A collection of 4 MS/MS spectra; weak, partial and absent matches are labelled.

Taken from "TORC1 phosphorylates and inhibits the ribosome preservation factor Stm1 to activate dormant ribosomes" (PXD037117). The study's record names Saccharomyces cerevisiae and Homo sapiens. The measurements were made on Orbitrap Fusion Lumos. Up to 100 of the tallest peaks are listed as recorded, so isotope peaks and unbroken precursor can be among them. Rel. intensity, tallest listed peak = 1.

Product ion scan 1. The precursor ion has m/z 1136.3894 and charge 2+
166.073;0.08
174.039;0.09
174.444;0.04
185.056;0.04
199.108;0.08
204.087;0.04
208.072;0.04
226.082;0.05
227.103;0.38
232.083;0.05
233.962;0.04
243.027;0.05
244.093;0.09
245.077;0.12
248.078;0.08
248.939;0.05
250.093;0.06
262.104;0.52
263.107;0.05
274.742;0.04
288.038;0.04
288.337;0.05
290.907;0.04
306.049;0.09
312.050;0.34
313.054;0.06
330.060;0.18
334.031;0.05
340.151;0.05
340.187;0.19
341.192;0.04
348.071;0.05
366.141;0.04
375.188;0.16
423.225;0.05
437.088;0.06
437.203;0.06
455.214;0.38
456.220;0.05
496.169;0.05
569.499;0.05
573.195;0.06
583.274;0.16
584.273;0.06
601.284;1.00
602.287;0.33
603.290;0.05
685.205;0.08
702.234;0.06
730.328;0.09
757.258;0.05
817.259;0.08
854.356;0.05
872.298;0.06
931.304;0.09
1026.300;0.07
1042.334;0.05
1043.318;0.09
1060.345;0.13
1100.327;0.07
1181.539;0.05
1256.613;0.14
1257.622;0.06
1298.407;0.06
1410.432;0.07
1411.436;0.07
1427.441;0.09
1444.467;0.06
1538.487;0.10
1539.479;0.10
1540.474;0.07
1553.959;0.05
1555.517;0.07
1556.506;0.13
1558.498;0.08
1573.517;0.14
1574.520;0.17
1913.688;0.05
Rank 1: NNDDNEDNEGS[+79.9663]EEEPEIDQ
Est. probability: 0.99
Modified residues: phosphorylation on S11
Assignments: 199.108 (internal-EP-CO), 227.103 (internal-EP), 244.093 (y2-H2O), 245.077 (y2-NH3), 262.104 (y2), 263.107 (y2 iso1), 340.187 (internal-PEI), 341.192 (internal-PEI iso1), 375.188 (y3), 455.214 (internal-PEID), 456.220 (internal-PEID iso1), 573.195 (b5), 583.274 (y5-H2O), 584.273 (y5-H2O iso1), 601.284 (y5), 602.287 (y5 iso1), 603.290 (y5 iso2), 685.205 (b6-NH3), 702.234 (b6), 730.328 (y6), 817.259 (b7), 931.304 (b8), 1042.334 (b9-H2O), 1043.318 (b9-NH3), 1060.345 (b9), 1444.467 (b13-H3PO4), 1573.517 (b14-H3PO4), 1574.520 (b14-H3PO4 iso1)

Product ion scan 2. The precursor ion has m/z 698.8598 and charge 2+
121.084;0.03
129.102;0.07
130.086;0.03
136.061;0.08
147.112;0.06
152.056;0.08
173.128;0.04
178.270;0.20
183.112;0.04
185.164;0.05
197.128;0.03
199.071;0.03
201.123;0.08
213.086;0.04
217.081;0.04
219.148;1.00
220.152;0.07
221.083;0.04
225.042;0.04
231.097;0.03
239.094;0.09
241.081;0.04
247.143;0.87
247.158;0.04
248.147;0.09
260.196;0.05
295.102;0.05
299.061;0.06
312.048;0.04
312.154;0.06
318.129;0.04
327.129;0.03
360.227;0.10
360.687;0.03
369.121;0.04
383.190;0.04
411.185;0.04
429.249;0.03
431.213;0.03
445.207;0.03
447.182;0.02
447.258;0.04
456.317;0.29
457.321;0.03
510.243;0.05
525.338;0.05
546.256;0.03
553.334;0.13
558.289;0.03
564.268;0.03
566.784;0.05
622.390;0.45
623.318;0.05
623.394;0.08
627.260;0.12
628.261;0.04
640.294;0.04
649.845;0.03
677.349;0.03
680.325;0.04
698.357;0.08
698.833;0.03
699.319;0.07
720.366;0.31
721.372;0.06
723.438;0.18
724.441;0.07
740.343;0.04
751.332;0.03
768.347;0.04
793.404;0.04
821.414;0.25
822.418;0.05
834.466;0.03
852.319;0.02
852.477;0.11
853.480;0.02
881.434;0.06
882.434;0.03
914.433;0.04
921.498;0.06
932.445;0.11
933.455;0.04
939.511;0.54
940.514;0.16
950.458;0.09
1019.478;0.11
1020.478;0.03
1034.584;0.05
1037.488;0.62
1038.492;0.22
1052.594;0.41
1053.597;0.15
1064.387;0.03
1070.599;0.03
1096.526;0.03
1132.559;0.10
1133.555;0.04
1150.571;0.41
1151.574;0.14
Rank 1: FVISETPS[+79.9663]PVLK
Est. probability: 0.99
Modified residues: phosphorylation on S8
Assignments: 129.102 (y1-H2O), 130.086 (y1-NH3), 147.112 (y1), 173.128 (internal-IS-CO), 183.112 (internal-IS-H2O), 197.128 (internal-PV), 199.071 (internal-SE-H2O), 201.123 (internal-IS), 213.086 (internal-ET-H2O), 217.081 (internal-SE), 219.148 (a2), 220.152 (a2 iso1), 231.097 (internal-ET), 247.143 (b2), 248.147 (b2 iso1), 260.196 (y2), 318.129 (internal-SET), 360.227 (b3), 360.687 (y6 2+), 429.249 (b4-H2O), 431.213 (internal-ISET), 447.258 (b4), 456.317 (y4), 457.321 (y4 iso1), 510.243 (y9-H2O 2+), 525.338 (y5-H3PO4), 558.289 (b5-H2O), 566.784 (y10-H2O 2+), 622.390 (y6-H3PO4), 623.318 (y5), 623.394 (y6-H3PO4 iso1), 677.349 (b6), 720.366 (y6), 721.372 (y6 iso1), 723.438 (y7-H3PO4), 724.441 (y7-H3PO4 iso1), 821.414 (y7), 822.418 (y7 iso1), 852.477 (y8-H3PO4), 853.480 (y8-H3PO4 iso1), 932.445 (y8-H2O), 933.455 (y8-H2O iso1), 939.511 (y9-H3PO4), 940.514 (y9-H3PO4 iso1), 950.458 (y8), 1019.478 (y9-H2O), 1020.478 (y9-H2O iso1), 1037.488 (y9), 1038.492 (y9 iso1), 1052.594 (y10-H3PO4), 1053.597 (y10-H3PO4 iso1), 1132.559 (y10-H2O), 1133.555 (y10-H2O iso1), 1150.571 (y10), 1151.574 (y10 iso1)

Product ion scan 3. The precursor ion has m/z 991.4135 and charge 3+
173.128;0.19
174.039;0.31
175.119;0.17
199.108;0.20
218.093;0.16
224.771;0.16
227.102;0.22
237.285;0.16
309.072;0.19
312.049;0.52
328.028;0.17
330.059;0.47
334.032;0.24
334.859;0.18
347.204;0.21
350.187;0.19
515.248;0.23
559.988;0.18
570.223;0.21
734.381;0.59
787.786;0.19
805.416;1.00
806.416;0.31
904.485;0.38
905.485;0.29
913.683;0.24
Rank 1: unidentified

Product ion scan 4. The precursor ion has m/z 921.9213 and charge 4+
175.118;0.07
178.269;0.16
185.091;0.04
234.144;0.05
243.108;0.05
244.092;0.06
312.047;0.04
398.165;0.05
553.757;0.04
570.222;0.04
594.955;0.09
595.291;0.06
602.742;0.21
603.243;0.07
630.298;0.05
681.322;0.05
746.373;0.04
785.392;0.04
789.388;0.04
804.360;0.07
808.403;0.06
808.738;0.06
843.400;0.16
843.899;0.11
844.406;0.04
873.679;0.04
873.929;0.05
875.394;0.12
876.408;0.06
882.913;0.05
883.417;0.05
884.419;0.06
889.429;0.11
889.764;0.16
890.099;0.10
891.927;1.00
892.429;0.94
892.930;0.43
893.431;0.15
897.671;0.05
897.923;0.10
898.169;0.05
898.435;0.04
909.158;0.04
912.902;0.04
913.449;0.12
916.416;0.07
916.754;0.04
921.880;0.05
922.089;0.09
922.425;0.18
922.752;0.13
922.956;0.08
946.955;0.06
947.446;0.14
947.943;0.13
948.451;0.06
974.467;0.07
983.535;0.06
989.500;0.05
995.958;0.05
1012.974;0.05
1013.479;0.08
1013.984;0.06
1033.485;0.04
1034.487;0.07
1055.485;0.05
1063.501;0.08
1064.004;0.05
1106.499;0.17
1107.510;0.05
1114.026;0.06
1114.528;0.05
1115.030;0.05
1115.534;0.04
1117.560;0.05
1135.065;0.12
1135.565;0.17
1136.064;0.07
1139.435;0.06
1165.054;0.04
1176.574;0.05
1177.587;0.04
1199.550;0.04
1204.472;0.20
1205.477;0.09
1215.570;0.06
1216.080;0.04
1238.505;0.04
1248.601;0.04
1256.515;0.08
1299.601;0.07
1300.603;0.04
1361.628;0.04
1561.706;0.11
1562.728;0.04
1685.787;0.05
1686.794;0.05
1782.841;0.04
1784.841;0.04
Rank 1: not identified